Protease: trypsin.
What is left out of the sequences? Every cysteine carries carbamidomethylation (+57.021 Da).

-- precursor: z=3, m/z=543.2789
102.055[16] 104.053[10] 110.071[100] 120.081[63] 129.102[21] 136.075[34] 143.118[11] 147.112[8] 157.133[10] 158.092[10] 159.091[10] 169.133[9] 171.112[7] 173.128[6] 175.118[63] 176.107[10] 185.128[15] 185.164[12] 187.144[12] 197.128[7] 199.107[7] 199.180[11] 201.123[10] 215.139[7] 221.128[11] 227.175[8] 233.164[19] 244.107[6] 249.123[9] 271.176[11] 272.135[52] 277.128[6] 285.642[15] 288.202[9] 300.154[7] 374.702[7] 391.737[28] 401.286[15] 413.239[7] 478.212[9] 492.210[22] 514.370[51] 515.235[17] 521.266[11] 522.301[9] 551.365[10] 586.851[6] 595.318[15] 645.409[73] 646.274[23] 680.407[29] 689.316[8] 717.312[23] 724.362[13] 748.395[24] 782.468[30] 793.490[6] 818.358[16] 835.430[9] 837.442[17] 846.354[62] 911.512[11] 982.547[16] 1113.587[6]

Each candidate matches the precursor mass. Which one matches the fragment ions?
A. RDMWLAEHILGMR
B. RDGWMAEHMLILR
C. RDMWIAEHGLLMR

B.

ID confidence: near certain, 99%
Annotation: 175.12: y1+, 288.20: y2+, 401.29: y3+, 514.37: y4+, 645.41: y5+, 782.47: y6+, 391.74: y6++, 911.51: y7+, 982.55: y8+, 1113.59: y9+, 272.14: b2+, 515.24: b4+, 646.27: b5+, 717.31: b6+, 846.35: b7+, 492.21: b8++, 158.09: y1-NH3+, 271.18: y2-NH3+, 689.32: a6+, 818.36: a7+, 199.18: internal-LI-CO, 227.18: internal-LI, 244.11: internal-GW, 102.06: imm E, 104.05: imm M, 110.07: imm H, 159.09: imm W